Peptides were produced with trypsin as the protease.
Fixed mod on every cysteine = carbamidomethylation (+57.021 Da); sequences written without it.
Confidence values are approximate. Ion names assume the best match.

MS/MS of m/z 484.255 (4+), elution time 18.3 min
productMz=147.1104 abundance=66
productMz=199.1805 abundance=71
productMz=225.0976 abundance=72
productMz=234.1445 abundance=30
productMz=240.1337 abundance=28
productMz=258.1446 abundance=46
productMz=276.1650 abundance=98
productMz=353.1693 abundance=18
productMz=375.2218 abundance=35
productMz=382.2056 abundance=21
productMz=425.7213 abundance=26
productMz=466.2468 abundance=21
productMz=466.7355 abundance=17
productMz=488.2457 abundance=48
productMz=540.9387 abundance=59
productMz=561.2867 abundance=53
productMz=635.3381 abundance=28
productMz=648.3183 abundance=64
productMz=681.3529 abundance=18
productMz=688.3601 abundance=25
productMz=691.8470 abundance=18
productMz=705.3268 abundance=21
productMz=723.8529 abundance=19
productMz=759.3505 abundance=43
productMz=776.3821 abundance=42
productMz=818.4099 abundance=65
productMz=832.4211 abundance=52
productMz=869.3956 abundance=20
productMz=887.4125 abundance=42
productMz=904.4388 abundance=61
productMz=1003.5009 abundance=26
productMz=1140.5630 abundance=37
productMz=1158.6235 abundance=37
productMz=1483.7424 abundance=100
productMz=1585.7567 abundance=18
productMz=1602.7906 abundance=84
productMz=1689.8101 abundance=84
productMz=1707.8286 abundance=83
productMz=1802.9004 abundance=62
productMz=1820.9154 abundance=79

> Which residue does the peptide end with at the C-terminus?
K, that is, lysine.

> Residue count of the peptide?
It contains 17 residues.

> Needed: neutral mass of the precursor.
The m/z less the proton mass (1.00728), all multiplied by 4, is 1932.991 Da.

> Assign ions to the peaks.
147.1104 → y1
375.2218 → y3
561.2867 → y5
648.3183 → y6
776.3821 → y7
904.4388 → y8
1003.5009 → y9
1140.5630 → y10
691.8470 → y12^2+
1483.7424 → y13
540.9387 → y14^3+
1707.8286 → y15
1820.9154 → y16
466.2468 → b8^2+
1158.6235 → b10
258.1446 → y2-18
759.3505 → y7-17
887.4125 → y8-17
1602.7906 → y14-18
1689.8101 → y15-18
1802.9004 → y16-18
635.3381 → b11-17^2+
199.1805 → a2
225.0976 → int SH

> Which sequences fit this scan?
ILSHTIEHVQQSGEVEK (almost certain)